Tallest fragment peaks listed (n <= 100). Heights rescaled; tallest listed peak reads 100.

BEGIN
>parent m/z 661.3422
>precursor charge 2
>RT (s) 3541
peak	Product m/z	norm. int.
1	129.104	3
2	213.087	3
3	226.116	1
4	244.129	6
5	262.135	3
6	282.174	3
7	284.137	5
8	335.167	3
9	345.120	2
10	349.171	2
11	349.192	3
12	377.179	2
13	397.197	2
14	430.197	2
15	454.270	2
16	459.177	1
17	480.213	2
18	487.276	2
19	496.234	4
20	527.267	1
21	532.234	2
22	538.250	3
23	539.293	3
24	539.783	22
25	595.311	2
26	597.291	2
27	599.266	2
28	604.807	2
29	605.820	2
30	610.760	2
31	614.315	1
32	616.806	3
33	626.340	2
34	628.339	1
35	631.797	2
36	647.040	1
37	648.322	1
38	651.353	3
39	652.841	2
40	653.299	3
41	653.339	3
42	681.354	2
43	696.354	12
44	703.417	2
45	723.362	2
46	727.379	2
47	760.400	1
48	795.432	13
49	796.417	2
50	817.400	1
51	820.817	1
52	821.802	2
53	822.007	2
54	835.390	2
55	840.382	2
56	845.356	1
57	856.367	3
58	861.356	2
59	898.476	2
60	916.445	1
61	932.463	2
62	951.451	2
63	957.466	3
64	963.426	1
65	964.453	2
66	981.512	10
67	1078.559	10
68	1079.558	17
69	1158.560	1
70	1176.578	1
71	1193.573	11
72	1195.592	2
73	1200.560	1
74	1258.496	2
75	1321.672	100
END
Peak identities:
262.135	y2 +DK
349.171	y3 +S
496.234	y4 +F
595.311	y5 +V
696.354	y6 +T
795.432	y7 +V
981.512	y8 +W
1078.559	y9 +P
539.783	y9^2
1193.573	y10 +D
597.291	y10^2
244.129	b2 +KD
527.267	b4 +PW
626.340	b5 +V
727.379	b6 +T
1176.578	y10-NH3
226.116	b2-H2O
1158.560	b10-NH3
652.841	p-NH3^2
653.339	p-NH3^2 M+1
Likeliest peptide: KDPWVTVFSDK (99%)
Modified residues: none
Monoisotopic mass: 1320.6714 Da
Error: -1.2 ppm
Intensity explained: 34%
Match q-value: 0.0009
Neutral mass: 1320.670 Da
Specificity: one end was not made by the enzyme
Residues the ladder does not order: D10-K11

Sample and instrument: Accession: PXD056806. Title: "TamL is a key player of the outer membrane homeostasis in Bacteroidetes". The analysed material came from Flavobacterium johnsoniae. Recorded for this sample: medium: CYE medium. The digestion used trypsin. These spectra were measured on timsTOF Pro.